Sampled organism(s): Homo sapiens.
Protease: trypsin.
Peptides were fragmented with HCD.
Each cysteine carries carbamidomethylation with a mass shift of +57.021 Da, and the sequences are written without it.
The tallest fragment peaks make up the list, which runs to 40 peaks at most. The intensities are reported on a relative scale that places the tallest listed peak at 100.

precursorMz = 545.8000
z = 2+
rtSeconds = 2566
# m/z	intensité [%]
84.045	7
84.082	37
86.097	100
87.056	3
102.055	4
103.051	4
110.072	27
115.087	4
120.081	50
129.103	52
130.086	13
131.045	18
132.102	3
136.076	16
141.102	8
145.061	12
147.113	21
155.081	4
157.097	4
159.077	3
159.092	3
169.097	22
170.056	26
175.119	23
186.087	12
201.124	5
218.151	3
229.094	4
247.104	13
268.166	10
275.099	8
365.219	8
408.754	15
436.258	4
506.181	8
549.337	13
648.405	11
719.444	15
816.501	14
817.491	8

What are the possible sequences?
[+43.0058]-SGSPAVLAFAK
Confidence: almost certain, 99%

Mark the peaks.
{"imm(L/I)": 86.097, "y1-H2O": 129.103, "imm(F)": 120.081, "imm(K-NH3)": 84.082, "b2-H2O": 170.056, "internal-PA": 169.097, "y1": 147.113, "b1": 131.045, "y8^2": 408.754, "y7": 719.444, "y8": 816.501, "a3": 247.104, "y1-NH3": 130.086, "y5": 549.337, "internal-GS": 145.061, "y6": 648.405, "internal-PAV": 268.166, "y3": 365.219, "internal-PA-CO": 141.102, "b3": 275.099, "y2-NH3": 201.124, "a1": 103.051, "y4": 436.258, "y2": 218.151}